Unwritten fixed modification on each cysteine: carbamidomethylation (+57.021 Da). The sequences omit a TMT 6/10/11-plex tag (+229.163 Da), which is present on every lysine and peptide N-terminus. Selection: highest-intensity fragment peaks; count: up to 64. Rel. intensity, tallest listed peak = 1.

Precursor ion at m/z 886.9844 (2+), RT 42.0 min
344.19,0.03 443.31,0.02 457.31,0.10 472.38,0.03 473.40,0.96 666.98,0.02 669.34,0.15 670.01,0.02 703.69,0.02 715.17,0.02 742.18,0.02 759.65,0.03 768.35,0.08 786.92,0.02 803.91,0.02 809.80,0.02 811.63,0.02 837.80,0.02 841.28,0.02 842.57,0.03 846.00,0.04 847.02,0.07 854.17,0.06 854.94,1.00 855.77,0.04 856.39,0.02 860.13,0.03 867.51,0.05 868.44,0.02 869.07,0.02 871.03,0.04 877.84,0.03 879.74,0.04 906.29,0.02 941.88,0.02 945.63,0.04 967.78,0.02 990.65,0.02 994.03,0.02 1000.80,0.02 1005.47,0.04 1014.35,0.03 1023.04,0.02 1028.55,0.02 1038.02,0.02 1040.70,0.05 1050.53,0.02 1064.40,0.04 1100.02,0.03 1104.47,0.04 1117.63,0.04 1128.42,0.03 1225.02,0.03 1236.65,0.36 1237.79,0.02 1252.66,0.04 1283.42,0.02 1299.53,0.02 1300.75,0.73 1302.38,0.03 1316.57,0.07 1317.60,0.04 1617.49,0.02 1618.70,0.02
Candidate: NLPDVVM(+15.99)NGDPK
Chance of being right: 99%
Alternative assignments: none found
Monoisotopic mass: 1771.9544 Da | Precursor mass error: -0.1 ppm | Intensity explained: 47% | Cleavages seen: 8 of 11 | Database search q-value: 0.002 | Measured neutral mass: 1771.954 Da
Annotated peaks: 344.19 is b1, 457.31 is b2, 473.40 is y2, 669.34 is b4, 768.35 is b5, 867.51 is b6, 868.44 is b6 isotope, 1005.47 is y7, 1014.35 is b7, 1104.47 is y8, 1128.42 is b8, 1300.75 is b10, 1316.57 is y10, 1317.60 is y10 isotope

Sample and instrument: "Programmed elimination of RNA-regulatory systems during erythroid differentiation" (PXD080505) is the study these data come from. Organisms in this study: Homo sapiens and Mus musculus. Recorded for this sample: material: sorted blood reticulocytes; method: TMT multiplexed, SPS-MS3 with FAIMS; fraction: BPRP fraction 03. Cleaved with trypsin. Fragment ions were generated by CID. MS2 resolution: low (0.5 m/z tolerance).